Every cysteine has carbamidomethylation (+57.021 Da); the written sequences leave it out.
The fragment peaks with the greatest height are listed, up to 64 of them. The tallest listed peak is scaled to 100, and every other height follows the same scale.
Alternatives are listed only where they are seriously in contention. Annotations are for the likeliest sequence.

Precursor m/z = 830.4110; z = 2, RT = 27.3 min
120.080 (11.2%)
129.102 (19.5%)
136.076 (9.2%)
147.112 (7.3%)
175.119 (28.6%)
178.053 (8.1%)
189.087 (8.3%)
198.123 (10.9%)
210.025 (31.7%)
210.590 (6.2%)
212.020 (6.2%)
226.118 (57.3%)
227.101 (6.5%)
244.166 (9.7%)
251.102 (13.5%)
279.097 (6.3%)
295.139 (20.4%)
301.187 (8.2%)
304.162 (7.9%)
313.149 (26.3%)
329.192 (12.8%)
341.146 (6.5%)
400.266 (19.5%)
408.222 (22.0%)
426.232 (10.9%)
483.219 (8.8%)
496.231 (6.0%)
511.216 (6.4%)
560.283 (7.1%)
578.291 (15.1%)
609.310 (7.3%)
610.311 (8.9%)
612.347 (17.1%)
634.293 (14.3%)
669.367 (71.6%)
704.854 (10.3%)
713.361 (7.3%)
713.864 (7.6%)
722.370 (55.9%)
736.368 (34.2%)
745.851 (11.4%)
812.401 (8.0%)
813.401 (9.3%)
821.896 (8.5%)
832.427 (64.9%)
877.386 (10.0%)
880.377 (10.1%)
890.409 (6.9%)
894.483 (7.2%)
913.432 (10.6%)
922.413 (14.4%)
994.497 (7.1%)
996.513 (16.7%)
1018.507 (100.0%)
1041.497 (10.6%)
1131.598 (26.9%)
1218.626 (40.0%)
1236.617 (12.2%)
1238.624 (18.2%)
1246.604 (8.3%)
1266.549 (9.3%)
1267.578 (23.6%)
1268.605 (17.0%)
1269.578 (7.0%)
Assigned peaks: 147.112 (y1); 244.166 (y2); 400.266 (y3); 612.347 (y5); 669.367 (y6); 832.427 (y7); 1018.507 (y8); 1131.598 (y9); 1218.626 (y10); 722.370 (y12++); 129.102 (y1-H2O); 713.361 (y12-H2O++); 713.864 (y12-NH3++); 511.216 (b5-H2O); 189.087 (a2); 821.896 (precursor-NH3++); 198.123 (internal PQ-CO); 226.118 (internal PQ); 295.139 (internal PQS-H2O); 313.149 (internal PQS); 426.232 (internal PQSI); 136.076 (Imm-Y)
Top hit: S(fo)TPQSIWYGPDRPK (about even, 40%) or ST(fo)PQSIWYGPDRPK (less likely, 15%) or (fo)-STPQSIWYGPDRPK (less likely, 15%) or STPQS(fo)IWYGPDRPK (less likely, 10%) or other (less likely, 20%)
Localization is not certain.

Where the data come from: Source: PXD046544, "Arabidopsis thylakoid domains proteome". The sample material stems from Arabidopsis thaliana. The sample: strain: Col-0; genotype: wild type; material: thylakoid grana fraction. The enzyme used for digestion was trypsin. Which instrument and fragmentation? Q Exactive and HCD.